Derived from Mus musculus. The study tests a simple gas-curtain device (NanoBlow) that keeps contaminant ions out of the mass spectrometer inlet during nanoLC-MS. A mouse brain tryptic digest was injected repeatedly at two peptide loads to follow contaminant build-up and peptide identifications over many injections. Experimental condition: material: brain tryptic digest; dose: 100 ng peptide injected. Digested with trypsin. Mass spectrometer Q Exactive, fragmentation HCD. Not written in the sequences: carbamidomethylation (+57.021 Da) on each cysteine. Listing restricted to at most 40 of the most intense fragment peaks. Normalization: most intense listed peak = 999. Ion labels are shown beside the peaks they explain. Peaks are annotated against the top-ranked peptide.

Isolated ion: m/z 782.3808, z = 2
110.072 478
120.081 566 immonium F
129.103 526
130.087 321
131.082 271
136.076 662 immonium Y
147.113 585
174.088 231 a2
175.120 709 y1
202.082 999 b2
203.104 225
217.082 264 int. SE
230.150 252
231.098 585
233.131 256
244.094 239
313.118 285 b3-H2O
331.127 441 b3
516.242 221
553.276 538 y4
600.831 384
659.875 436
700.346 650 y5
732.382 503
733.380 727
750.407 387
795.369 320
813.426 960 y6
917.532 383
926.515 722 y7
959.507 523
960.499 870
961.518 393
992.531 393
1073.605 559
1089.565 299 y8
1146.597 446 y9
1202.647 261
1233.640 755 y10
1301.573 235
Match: NSESGYILFYQSR
Match confidence: 99%
PTMs: none
Monoisotopic mass: 1562.7365 Da
Explained intensity: 45%
Order not fixed by the main ion series: N1-S2, Y10-S12